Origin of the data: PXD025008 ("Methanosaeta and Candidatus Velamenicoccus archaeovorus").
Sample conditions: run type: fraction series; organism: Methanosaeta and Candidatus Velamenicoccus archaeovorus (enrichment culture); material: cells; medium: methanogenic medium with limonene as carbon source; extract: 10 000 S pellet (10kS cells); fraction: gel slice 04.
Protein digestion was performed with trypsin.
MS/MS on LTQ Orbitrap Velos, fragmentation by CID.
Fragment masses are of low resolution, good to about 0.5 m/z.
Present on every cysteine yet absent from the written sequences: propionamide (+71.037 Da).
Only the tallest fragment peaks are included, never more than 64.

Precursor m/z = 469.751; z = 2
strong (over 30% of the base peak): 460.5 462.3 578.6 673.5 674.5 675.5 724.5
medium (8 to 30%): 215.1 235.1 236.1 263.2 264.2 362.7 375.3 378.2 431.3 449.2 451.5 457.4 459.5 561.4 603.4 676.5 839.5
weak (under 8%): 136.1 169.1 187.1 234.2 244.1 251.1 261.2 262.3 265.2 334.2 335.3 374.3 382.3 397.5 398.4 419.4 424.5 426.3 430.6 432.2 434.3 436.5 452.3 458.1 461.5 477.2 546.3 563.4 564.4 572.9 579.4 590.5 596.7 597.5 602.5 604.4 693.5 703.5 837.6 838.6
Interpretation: VDYVSTVR
Conf.: 98%
Not ruled out: none
PTMs: none
Formula: C41H67N11O14
Monoisotopic mass: 937.4869 Da
Intensity explained: 33%
Bond coverage: 5 of 7
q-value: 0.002
Observed mass: 937.487 Da
Stretches of unproven order: T6-R8
Annotated peaks: 136.1 Imm-Y, 187.1 a2, 215.1 b2, 362.7 y6^2, 375.3 y3, 378.2 b3, 460.5 precursor-H2O^2, 462.3 y4, 546.3 b5-H2O, 561.4 y5, 564.4 b5, 724.5 y6, 839.5 y7